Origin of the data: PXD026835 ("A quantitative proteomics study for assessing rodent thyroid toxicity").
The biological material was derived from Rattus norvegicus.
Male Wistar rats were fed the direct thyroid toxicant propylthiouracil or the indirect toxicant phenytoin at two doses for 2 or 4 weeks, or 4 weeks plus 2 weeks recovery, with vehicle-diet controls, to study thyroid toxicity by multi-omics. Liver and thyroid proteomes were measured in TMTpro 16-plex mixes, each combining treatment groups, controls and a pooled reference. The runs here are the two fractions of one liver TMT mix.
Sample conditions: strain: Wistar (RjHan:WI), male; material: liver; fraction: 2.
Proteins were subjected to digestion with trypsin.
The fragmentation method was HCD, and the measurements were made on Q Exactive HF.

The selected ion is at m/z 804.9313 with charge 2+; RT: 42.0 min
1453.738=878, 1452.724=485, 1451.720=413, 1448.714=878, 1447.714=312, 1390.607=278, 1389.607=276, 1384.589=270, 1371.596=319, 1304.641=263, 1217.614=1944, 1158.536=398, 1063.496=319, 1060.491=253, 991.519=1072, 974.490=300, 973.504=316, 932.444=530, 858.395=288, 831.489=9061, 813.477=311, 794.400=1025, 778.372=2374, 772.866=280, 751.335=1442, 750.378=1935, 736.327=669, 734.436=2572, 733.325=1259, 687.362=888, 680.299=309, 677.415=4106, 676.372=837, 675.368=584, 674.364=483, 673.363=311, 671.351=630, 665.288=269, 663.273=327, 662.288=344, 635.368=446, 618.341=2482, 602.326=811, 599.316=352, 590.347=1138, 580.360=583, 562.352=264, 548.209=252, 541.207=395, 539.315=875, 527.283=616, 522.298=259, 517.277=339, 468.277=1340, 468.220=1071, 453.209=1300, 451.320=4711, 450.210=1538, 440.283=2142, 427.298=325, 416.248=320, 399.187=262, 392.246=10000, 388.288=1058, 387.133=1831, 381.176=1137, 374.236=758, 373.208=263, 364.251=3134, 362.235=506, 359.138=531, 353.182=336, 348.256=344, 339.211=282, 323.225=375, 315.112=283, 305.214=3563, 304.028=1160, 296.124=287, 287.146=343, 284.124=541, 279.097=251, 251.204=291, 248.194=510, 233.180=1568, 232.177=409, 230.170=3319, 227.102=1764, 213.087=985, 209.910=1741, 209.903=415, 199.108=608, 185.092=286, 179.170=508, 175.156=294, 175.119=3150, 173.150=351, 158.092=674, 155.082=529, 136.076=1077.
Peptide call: [TMTpro]-SPEC[Carbamidomethyl]PGPEK[TMTpro] 99%
Elemental formula: C57[13C]14H115N13[15N]4O22S
Calculated mass: 1607.8474 Da
Error: +0.4 ppm
Protein: Fetuin-B (Fetub, Q9QX79)
Measured neutral mass: 1607.848 Da
Residues the ladder does not order: P2-E3
Marked peaks:
451.320 y1
580.360 y2
677.415 y3
734.436 y4
831.489 y5
416.248 y5²⁺
991.519 y6
1217.614 y8
392.246 b1
618.341 b3
778.372 b4
932.444 b6
1158.536 b8
562.352 y2-H2O
813.477 y5-H2O
973.504 y6-H2O
974.490 y6-NH3
364.251 a1
590.347 a3
750.378 a4
155.082 int. PG
199.108 int. PE-CO
227.102 int. PE
284.124 int. GPE
315.112 int. C[Carbamidomethyl]PG
381.176 int. PGPE
387.133 int. PEC[Carbamidomethyl]
541.207 int. PEC[Carbamidomethyl]PG
305.214 cleaved tag